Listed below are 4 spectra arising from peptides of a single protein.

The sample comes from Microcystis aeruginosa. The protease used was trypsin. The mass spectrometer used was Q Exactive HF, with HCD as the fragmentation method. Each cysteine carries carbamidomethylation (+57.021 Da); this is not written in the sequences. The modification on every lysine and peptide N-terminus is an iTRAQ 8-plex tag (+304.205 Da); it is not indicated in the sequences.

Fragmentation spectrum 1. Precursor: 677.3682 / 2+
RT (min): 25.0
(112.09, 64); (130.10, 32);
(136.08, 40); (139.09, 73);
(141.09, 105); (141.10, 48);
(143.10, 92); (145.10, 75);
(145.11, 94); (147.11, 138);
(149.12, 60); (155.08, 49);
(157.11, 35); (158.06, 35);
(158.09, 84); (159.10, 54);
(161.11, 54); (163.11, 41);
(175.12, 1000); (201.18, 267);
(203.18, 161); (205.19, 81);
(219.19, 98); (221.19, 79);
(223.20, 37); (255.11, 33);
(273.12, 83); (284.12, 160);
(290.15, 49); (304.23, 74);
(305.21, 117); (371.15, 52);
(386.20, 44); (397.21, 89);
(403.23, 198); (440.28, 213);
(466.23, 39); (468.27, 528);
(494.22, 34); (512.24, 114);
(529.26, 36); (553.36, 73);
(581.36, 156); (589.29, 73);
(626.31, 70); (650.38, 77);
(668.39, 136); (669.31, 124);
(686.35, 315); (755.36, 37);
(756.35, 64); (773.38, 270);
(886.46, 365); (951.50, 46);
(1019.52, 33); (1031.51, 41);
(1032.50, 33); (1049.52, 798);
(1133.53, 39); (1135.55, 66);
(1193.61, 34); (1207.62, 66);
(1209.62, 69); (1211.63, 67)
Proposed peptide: YLSPGELDR - 0.99
Fragment matches: y1 at 175.12 | y2 at 290.15 | y3 at 403.23 | y5 at 589.29 | y6 at 686.35 | y7 at 773.38 | y8 at 886.46 | b1 at 468.27 | b2 at 581.36 | b3 at 668.39 | b6 at 951.50 | y1-H2O at 157.11 | y1-NH3 at 158.09 | y2-NH3 at 273.12 | y3-NH3 at 386.20 | y6-NH3 at 669.31 | y7-H2O at 755.36 | y7-NH3 at 756.35 | b3-H2O at 650.38 | a1 at 440.28 | a2 at 553.36 | PG internal at 155.08 | PGE internal at 284.12 | SPGE internal at 371.15 | PGEL internal at 397.21 | PGELD internal at 512.24 | imm(R-NH3) at 112.09 | imm(Y) at 136.08

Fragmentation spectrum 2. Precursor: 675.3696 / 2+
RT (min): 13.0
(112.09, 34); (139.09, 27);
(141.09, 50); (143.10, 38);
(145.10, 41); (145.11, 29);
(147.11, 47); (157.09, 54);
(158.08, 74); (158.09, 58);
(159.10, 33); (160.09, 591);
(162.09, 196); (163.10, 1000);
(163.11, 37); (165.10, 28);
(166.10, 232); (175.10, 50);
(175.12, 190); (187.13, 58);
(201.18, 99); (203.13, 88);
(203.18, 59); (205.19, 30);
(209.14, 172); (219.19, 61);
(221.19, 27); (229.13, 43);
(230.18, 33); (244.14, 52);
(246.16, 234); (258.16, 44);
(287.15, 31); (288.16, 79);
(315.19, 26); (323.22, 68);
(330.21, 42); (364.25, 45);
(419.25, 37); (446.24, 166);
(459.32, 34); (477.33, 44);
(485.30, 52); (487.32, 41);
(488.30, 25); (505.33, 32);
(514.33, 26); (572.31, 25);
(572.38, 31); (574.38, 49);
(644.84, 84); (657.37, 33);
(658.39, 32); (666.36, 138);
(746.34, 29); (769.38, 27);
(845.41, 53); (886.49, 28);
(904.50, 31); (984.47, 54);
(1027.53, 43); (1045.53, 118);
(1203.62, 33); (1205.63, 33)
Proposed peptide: SIVNADAEAR - 0.99
Fragment matches: y1 at 175.12 | y2 at 246.16 | y4 at 446.24 | y7 at 746.34 | y8 at 845.41 | b2 at 505.33 | b6 at 904.50 | y1-NH3 at 158.09 | y2-NH3 at 229.13 | b2-H2O at 487.32 | b6-H2O at 886.49 | a1 at 364.25 | a2 at 477.33 | precursor-H2O²⁺ at 666.36 | imm(R-NH3) at 112.09

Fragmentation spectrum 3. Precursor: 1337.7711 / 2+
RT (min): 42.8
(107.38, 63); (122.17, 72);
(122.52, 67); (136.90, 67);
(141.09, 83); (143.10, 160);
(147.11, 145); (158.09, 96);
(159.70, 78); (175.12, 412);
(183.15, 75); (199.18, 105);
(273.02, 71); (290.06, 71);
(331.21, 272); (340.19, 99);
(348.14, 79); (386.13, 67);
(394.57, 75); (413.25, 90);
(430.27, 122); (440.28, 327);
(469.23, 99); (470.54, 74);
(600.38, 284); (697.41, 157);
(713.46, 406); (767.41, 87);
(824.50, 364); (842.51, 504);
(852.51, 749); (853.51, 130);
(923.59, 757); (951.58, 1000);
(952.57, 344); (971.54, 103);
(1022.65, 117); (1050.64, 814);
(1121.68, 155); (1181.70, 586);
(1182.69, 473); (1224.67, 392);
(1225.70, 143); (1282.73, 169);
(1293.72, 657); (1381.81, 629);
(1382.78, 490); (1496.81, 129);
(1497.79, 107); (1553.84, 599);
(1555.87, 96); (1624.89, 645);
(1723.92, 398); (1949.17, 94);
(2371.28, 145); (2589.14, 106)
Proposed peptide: LITYGVVAGDVTPIEEIGLVGVR - 0.99
Fragment matches: y1 at 175.12 | y3 at 331.21 | y4 at 430.27 | y6 at 600.38 | y7 at 713.46 | y8 at 842.51 | y9 at 971.54 | y11 at 1181.70 | y12 at 1282.73 | y13 at 1381.81 | y14 at 1496.81 | y15 at 1553.84 | y16 at 1624.89 | y17 at 1723.92 | b5 at 852.51 | b6 at 951.58 | b7 at 1050.64 | b8 at 1121.68 | b10 at 1293.72 | y1-NH3 at 158.09 | y4-NH3 at 413.25 | y8-H2O at 824.50 | a6 at 923.59 | a7 at 1022.65 | PIE internal at 340.19

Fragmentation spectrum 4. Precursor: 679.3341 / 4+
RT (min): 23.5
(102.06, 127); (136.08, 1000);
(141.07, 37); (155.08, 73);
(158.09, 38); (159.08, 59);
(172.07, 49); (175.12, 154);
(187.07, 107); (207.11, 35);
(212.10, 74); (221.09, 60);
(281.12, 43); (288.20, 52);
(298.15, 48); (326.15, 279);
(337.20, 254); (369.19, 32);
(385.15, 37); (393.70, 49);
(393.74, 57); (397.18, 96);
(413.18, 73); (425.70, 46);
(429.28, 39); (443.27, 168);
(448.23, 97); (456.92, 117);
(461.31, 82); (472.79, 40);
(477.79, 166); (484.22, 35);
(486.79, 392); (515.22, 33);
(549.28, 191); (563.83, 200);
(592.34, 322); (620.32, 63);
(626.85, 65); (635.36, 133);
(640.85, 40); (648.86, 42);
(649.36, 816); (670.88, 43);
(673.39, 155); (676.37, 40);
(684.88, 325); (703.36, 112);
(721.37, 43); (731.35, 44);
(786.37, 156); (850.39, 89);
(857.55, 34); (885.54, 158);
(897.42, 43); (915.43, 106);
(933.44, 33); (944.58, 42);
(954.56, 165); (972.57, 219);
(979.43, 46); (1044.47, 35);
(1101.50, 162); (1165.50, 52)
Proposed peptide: RPDIVSPGGNAYGEEM[+15.9949]TATCLR - 0.99
Fragment matches: y1 at 175.12 | y2 at 288.20 | y3 at 448.23 | y4 at 549.28 | y5 at 620.32 | y6 at 721.37 | b1 at 461.31 | b3 at 673.39 | b3²⁺ at 337.20 | b4²⁺ at 393.74 | b5 at 885.54 | b5²⁺ at 443.27 | b6 at 972.57 | b6²⁺ at 486.79 | b8²⁺ at 563.83 | b9²⁺ at 592.34 | b10²⁺ at 649.36 | b11²⁺ at 684.88 | y1-NH3 at 158.09 | y6-H2O at 703.36 | y7-H2O at 850.39 | y7-H2O²⁺ at 425.70 | y8-CH4SO at 933.44 | y8-H2O at 979.43 | y10-H2O at 1165.50 | b6-H2O at 954.56 | b6-H2O²⁺ at 477.79 | b10-NH3²⁺ at 640.85 | b11-NH3²⁺ at 676.37 | a5 at 857.55 | a6 at 944.58 | PG internal at 155.08 | GE-CO internal at 159.08 | GN internal at 172.07 | GE internal at 187.07 | PGG internal at 212.10 | YG internal at 221.09 | PGGN internal at 326.15 | PGGNA internal at 397.18 | imm(E) at 102.06 | imm(Y) at 136.08

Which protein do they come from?
Allophycocyanin alpha chain (apcA, B0JRU9).

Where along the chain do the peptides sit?
SIVNADAEAR (7-16), YLSPGELDR (17-25), RPDIVSPGGNAYGEEMTATCLR (62-83), LITYGVVAGDVTPIEEIGLVGVR (91-113).

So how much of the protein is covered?
The peptides cover 64 of the 161 residues, i.e. 40%.